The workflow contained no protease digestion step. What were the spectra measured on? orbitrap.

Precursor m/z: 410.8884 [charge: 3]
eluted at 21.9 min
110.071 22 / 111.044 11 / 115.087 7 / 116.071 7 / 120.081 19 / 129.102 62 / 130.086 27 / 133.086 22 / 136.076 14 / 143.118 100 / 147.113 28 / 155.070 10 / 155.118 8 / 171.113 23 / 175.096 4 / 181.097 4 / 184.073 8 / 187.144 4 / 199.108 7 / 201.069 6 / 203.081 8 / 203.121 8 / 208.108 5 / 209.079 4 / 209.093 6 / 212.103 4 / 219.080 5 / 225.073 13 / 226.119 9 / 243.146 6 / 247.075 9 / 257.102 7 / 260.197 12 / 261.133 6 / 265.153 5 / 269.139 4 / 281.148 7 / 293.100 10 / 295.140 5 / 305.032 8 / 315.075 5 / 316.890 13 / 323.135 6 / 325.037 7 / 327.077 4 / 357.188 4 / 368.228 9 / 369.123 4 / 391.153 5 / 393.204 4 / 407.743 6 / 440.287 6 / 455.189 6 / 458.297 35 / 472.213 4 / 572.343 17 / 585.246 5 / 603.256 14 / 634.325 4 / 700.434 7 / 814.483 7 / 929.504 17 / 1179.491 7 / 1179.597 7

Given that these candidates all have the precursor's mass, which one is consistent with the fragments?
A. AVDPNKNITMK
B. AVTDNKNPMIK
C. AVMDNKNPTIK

Answer: C, AVMDNKNPTIK. Matched b and y ions by option: 2 for A, 3 for B and 9 for C.

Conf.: 99%
Peaks accounted for: 129.102 is y1-18; 130.086 is y1-17; 143.118 is a2; 147.113 is y1; 171.113 is b2; 260.197 is y2; 357.188 is internal NKN; 407.743 is y7^2+; 440.287 is y4-18; 458.297 is y4; 472.213 is internal DNKN; 572.343 is y5; 700.434 is y6; 814.483 is y7; 929.504 is y8